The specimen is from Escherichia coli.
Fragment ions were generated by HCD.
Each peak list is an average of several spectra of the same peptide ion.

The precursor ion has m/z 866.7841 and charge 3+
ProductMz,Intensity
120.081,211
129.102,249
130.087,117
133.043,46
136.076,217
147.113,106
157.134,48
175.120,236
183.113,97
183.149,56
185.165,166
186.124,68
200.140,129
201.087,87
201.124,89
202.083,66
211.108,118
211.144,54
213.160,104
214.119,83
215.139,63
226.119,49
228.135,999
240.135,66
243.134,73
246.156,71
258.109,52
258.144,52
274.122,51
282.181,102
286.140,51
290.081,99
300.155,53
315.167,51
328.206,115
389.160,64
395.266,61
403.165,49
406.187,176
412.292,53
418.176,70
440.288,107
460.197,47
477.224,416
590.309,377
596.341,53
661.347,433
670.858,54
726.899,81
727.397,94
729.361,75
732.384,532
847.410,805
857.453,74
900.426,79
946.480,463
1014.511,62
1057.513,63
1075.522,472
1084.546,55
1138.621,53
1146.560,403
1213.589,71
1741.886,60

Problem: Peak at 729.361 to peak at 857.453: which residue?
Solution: Gap: 128.092 | Match: lysine (K) | Residue mass: 128.095

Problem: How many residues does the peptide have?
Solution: 24 residues.

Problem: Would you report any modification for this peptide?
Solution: Yes, as follows: carbamidomethylation on C5 and carbamidomethylation on C22.

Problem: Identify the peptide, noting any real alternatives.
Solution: INVIC[Carbamidomethyl]EKPLASNLAEVDAAIAC[Carbamidomethyl]AR, probability 0.99

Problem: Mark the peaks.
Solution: y1 = 175.120 | y2 = 246.156 | y3 = 406.187 | y4 = 477.224 | y5 = 590.309 | y6 = 661.347 | y7 = 732.384 | y8 = 847.410 | y9 = 946.480 | y10 = 1075.522 | y11 = 1146.560 | y17 = 1741.886 | b2 = 228.135 | b4 = 440.288 | b6 = 729.361 | b7 = 857.453 | b10 = 1138.621 | b13 2+ = 726.899 | y3-NH3 = 389.160 | y4-NH3 = 460.197 | y10-H2O = 1057.513 | b2-NH3 = 211.108 | a2 = 200.140 | a4 = 412.292 | int(PL-CO) = 183.149 | int(VI-CO) = 185.165 | int(NV-CO) = 186.124 | int(AE) = 201.087 | int(SN) = 202.083 | int(PL) = 211.144 | int(VI) = 213.160 | int(NV) = 214.119 | int(EK-H2O) = 240.135 | int(DAA) = 258.109 | int(EK) = 258.144 | int(IC[Carbamidomethyl]) = 274.122 | int(PLA) = 282.181 | int(VDA) = 286.140 | int(C[Carbamidomethyl]E) = 290.081 | int(AEV) = 300.155 | int(SNL) = 315.167 | int(IC[Carbamidomethyl]E) = 403.165 | int(C[Carbamidomethyl]EK) = 418.176 | int(PLASNL) = 596.341 | C(cam) immonium = 133.043 | b13 2+ isotope = 727.397

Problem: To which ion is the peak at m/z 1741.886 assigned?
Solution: The peak at m/z 1741.886 comes from y17, that is, the last 17 residues (PLASNLAEVDAAIACAR), charge 1+.

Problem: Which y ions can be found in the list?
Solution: y1, y2, y3, y4, y5, y6, y7, y8, y9, y10, y11 and y17.

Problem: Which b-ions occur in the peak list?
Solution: b2, b4, b6, b7, b10 and b13.

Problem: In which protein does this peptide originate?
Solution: Uncharacterized oxidoreductase YgjR (ygjR, P42599), residues 88 to 111.